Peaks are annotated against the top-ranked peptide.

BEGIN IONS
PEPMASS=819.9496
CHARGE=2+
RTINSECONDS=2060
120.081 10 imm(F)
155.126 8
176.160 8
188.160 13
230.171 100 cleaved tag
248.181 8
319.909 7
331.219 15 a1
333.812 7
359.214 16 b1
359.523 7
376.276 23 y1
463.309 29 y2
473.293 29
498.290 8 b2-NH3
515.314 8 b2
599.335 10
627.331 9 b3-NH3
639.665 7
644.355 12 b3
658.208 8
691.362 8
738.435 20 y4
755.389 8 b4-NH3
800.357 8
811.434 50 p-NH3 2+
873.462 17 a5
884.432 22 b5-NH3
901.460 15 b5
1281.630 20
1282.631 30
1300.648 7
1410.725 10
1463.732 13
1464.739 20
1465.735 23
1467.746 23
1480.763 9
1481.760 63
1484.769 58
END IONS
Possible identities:
1) [+229.1629]-EREQEFQSK[+229.1629] - 99%
PTMs: a TMT 6/10/11-plex tag on the N-terminus and a TMT 6/10/11-plex tag on K9
Share of listed intensity explained: 47%
Backbone bonds with an ion: 6 of 8
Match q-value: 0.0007
Protein match: V-type proton ATPase subunit G 2 (Atp6v1g2, Q9WTT4)
Observed mass: 1637.885 Da

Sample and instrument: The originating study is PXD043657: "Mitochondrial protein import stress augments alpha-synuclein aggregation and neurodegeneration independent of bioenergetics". The origin of the sample is Mus musculus. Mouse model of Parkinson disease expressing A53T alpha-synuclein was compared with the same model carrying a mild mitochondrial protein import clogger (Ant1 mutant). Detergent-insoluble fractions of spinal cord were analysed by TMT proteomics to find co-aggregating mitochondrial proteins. Conditions of this sample: material: spinal cord, Triton X-100 insoluble fraction; extract: 0.5% Triton X-100 insoluble fraction. The protein sample was treated with trypsin for digestion. Instrument | Orbitrap Fusion Lumos.